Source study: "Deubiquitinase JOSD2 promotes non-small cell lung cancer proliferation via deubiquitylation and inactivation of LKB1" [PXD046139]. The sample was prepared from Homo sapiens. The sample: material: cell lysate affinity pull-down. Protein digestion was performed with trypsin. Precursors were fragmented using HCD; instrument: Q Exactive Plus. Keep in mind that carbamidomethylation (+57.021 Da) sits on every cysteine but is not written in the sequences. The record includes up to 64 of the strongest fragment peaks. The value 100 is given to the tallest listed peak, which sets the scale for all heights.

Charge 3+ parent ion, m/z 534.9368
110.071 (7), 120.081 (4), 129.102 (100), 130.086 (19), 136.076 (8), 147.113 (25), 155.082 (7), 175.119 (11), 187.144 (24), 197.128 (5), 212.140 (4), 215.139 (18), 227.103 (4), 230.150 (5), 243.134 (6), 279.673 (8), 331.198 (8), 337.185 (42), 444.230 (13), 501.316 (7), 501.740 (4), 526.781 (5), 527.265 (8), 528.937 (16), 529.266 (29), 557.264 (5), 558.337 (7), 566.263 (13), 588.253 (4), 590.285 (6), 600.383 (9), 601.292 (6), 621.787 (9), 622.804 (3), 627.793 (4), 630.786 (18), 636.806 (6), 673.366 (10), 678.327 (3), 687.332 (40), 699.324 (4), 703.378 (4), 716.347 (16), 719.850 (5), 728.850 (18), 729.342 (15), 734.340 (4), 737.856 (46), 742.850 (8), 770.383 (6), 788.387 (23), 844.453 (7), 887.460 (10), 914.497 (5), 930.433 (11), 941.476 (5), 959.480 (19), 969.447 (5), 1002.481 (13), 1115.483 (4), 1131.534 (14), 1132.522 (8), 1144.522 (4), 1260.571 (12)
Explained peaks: {"147.113": "y(1)", "331.198": "y(3)", "558.337": "y(5)", "279.673": "y(5)^2", "673.366": "y(6)", "337.185": "y(6)^2", "788.387": "y(7)", "887.460": "y(8)", "444.230": "y(8)^2", "1002.481": "y(9)", "501.740": "y(9)^2", "1131.534": "y(10)", "566.263": "y(10)^2", "1260.571": "y(11)", "630.786": "y(11)^2", "687.332": "y(12)^2", "737.856": "y(13)^2", "230.150": "b(2)", "716.347": "b(6)", "930.433": "b(8)", "601.292": "b(10)^2", "636.806": "b(11)^2", "728.850": "b(13)^2", "129.102": "y(1)-H2O", "130.086": "y(1)-NH3", "770.383": "y(7)-H2O", "557.264": "y(10)-H2O^2", "621.787": "y(11)-H2O^2", "678.327": "y(12)-H2O^2", "729.342": "y(13)-NH3^2", "212.140": "b(2)-H2O", "699.324": "b(6)-NH3", "627.793": "b(11)-H2O^2", "719.850": "b(13)-H2O^2", "528.937": "precursor-H2O^3", "529.266": "precursor-NH3^3", "187.144": "internal-TL-CO", "197.128": "internal-TL-H2O", "215.139": "internal-TL", "243.134": "internal-LE"}
Match: KTLEEDVDDRAPSK (confident, 99%)
Modifications: none | Calculated mass: 1601.7897 Da | Error: -0.7 ppm | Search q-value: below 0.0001 | Source protein: Nucleolar GTP-binding protein 2 (GNL2, Q13823) | Location: 641-654 | Organism: Homo sapiens